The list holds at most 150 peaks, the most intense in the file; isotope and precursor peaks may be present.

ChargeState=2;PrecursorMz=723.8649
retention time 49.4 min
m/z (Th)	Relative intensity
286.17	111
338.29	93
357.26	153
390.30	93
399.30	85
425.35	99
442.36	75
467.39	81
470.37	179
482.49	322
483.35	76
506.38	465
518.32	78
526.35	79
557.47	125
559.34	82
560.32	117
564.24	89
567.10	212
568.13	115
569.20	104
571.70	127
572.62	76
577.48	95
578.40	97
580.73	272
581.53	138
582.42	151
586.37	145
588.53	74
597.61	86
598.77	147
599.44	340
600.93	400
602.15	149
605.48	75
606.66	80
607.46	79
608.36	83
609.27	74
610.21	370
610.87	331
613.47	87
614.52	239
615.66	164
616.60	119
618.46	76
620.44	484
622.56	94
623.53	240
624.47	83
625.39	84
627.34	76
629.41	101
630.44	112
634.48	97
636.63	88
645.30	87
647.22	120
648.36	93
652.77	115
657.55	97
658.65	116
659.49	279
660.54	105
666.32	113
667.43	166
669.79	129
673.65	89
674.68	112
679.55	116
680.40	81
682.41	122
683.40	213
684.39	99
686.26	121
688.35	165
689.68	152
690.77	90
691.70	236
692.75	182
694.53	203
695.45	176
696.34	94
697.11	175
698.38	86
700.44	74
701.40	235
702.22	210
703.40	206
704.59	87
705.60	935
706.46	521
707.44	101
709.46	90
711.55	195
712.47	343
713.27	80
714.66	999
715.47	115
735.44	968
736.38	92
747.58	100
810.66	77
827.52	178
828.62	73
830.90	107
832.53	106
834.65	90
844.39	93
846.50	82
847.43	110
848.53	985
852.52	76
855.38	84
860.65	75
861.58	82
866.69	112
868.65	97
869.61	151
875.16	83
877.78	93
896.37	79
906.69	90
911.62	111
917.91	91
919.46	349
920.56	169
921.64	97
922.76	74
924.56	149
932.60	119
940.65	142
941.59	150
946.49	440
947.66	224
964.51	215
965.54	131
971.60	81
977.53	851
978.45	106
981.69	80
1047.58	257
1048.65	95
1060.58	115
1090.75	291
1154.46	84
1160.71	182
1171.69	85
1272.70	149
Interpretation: LDQLEIDNPAYR
Chance of being right: 99%
Monoisotopic mass: 1445.7151 Da
Precursor mass error: +0.1 ppm
Bond coverage: 9 of 11
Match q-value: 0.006
Measured neutral mass: 1445.715 Da
Order not fixed by the main ion series: L1-D2, P9-A10
Explained peaks: 714.66 parent-H2O++, 848.53 y7, 735.44 y6, 977.53 y8, 620.44 y5, 506.38 y4, 610.21 y10++, 712.47 b6, 599.44 b5, 470.37 b4, 827.52 b7, 357.26 b3, 582.42 b5-NH3, 941.59 b8, 924.56 b8-NH3, 1272.70 b11, 978.45 y8 13C, 338.29 y2, 736.38 y6 13C, 713.27 b6 13C, 442.36 a4, 828.62 b7 13C

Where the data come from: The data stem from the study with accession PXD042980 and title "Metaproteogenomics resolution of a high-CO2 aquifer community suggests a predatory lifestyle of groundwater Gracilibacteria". The sample: organism: groundwater microbial community; material: filtered groundwater biomass; setting: high-CO2 cold-water geyser groundwater; extract: SDS protein extract, in-gel tryptic digest. Cleaved with trypsin. Spectra were recorded on LTQ Orbitrap Elite using CID fragmentation. Fragments were measured at unit resolution, so match them within 0.5 m/z.